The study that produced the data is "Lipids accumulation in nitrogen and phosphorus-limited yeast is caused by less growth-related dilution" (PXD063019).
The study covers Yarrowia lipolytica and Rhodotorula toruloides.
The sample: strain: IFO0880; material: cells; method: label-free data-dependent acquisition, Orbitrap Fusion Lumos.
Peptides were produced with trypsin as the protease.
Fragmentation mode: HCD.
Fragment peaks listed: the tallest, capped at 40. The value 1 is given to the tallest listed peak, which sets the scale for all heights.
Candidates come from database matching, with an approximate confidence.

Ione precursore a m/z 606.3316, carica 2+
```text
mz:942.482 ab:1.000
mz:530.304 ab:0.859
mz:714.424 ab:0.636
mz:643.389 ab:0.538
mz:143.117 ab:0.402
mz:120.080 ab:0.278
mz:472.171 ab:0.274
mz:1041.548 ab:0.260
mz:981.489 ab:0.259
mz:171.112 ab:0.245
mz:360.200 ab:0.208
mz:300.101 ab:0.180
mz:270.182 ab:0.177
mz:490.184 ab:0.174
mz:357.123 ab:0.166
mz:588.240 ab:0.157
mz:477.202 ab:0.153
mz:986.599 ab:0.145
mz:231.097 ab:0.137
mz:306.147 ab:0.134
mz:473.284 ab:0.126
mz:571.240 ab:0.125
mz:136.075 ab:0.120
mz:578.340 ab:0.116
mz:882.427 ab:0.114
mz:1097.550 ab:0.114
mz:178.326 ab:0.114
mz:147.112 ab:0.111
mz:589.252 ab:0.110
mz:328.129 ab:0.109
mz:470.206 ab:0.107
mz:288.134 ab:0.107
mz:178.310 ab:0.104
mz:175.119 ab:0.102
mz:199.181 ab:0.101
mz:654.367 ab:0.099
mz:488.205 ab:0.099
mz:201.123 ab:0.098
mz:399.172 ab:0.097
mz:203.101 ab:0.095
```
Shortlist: {"GLVC[Nethylmaleimide]ALGLANR": "99%"}
PTMs: N-ethylmaleimide on C4 | Elemental formula: C52H90N16O15S | Calculated monoisotopic mass: 1210.6492 Da | Error: -0.5 ppm | Share of listed intensity explained: 58% | Bond coverage: 8 of 10 | Neutral mass: 1210.649 Da | Order not fixed by the main ion series: G1-L2, A9-N10
Matched peaks: 143.117 a2, 171.112 b2, 175.119 y1, 270.182 b3, 300.101 int(C[Nethylmaleimide]A), 360.200 y3, 399.172 int(VC[Nethylmaleimide]A), 470.206 int(C[Nethylmaleimide]ALG), 473.284 y4, 530.304 y5, 643.389 y6, 714.424 y7, 942.482 y8, 1041.548 y9